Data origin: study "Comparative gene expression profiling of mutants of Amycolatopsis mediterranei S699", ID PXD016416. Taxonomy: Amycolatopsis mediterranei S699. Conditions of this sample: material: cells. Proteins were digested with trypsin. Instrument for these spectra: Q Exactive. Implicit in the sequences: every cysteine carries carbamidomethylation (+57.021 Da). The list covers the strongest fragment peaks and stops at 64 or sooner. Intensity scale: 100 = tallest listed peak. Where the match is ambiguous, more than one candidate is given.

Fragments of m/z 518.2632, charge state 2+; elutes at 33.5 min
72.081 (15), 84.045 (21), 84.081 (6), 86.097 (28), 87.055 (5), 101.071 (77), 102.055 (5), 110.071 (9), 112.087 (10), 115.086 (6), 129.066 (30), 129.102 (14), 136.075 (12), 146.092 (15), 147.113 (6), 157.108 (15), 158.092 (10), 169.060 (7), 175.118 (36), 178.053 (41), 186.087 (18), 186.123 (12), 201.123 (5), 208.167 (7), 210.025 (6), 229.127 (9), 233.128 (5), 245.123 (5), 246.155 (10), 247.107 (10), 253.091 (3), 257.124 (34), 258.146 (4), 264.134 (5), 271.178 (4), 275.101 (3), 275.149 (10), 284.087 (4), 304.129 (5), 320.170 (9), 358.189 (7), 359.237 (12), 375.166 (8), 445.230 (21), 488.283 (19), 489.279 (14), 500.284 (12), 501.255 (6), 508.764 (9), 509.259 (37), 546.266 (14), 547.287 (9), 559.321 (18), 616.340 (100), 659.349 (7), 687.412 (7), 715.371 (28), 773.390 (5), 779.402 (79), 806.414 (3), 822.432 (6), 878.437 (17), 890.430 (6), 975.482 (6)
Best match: AGQYGAEIAR
Confidence: 99%
Could also be: n/a
Mods: none
Molecular formula: C44H70N14O15
Error: -2.6 ppm
Cleavages seen: 8 of 9
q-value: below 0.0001
Species: Amycolatopsis mediterranei
Neutral mass: 1034.512 Da
Residues the ladder does not order: A1-G2
Fragment annotation:
175.118,y(1)
246.155,y(2)
359.237,y(3)
488.283,y(4)
559.321,y(5)
616.340,y(6)
779.402,y(7)
129.066,b(2)
257.124,b(3)
157.108,y(1)-H2O
158.092,y(1)-NH3
890.430,y(8)-NH3
445.230,y(8)-H2O++
101.071,a(2)
229.127,a(3)
509.259,prec-H2O++
186.087,internal-GQ
84.045,E-H2O immonium
86.097,L/I immonium
102.055,E immonium
112.087,R-NH3 immonium
136.075,Y immonium